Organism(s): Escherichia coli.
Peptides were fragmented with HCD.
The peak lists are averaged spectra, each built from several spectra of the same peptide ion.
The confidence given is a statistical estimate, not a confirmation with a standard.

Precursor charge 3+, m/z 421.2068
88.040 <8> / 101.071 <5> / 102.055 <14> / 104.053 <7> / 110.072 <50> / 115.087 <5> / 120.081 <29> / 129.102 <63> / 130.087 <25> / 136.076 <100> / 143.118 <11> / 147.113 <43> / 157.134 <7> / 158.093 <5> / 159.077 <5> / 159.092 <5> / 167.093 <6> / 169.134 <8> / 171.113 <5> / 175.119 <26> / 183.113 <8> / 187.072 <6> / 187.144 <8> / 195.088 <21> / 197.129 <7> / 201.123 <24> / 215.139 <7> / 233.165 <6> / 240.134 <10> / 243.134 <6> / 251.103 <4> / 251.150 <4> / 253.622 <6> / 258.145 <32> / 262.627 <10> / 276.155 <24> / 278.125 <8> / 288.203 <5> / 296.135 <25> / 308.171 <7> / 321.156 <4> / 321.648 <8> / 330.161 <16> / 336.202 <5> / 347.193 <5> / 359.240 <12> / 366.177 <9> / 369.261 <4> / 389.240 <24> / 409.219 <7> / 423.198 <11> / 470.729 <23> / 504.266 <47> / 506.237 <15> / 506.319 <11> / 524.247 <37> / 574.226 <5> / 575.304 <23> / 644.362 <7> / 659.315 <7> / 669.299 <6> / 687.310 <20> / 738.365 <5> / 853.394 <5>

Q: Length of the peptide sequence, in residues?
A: A total of 11 residues.

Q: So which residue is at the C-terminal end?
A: It is lysine (K).

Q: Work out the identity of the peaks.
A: 147.113 = y1, 276.155 = y2, 389.240 = y3, 504.266 = y4, 575.304 = y5, 738.365 = y6, 853.394 = y7, 159.077 = b2, 296.135 = b3, 409.219 = b4, 524.247 = b5, 262.627 = b5++, 687.310 = b6, 129.102 = y1-H2O, 130.087 = y1-NH3, 258.145 = y2-H2O, 278.125 = b3-H2O, 506.237 = b5-H2O, 253.622 = b5-H2O++, 669.299 = b6-H2O, 659.315 = a6, 167.093 = int(GH-CO), 187.072 = int(AD), 195.088 = int(GH), 215.139 = int(LE-CO), 243.134 = int(LE), 251.150 = int(HI), 308.171 = int(GHI), 366.177 = int(HID), 423.198 = int(GHID), 88.040 = immonium D, 102.055 = immonium E, 110.072 = immonium H, 136.076 = immonium Y

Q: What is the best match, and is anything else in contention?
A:
#1 TGHIDYADLEK	0.99